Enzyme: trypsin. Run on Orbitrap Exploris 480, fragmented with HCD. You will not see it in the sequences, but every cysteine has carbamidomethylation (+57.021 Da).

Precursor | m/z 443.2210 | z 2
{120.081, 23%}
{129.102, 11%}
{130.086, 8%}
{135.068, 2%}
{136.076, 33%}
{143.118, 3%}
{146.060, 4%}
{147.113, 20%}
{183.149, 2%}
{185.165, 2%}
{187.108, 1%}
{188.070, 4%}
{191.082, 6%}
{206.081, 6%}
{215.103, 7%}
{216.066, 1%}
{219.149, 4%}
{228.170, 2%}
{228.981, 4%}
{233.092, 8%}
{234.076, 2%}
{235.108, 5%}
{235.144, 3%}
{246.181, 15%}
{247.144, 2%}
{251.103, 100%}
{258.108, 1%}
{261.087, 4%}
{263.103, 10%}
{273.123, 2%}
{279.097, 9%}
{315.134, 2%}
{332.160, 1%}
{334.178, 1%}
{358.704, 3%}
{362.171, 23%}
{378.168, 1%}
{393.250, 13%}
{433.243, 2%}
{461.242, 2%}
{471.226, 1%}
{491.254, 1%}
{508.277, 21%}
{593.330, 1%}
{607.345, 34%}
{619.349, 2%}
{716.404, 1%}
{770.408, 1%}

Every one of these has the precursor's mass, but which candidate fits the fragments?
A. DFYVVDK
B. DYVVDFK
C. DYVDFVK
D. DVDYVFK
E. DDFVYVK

Best fit: C

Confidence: very high, 99%
Marked peaks: y1 (147.113), y2 (246.181), y3 (393.250), y4 (508.277), y5 (607.345), y6 (770.408), b2 (279.097), b3 (378.168), y1-H2O (129.102), y1-NH3 (130.086), y2-H2O (228.170), y4-NH3 (491.254), b2-H2O (261.087), a2 (251.103), internal-VD-CO (187.108), internal-VD (215.103), internal-FV-CO (219.149), internal-DF-CO (235.108), internal-FV (247.144), internal-DF (263.103), internal-VDF (362.171), internal-VDFV (461.242), F immonium (120.081), Y immonium (136.076)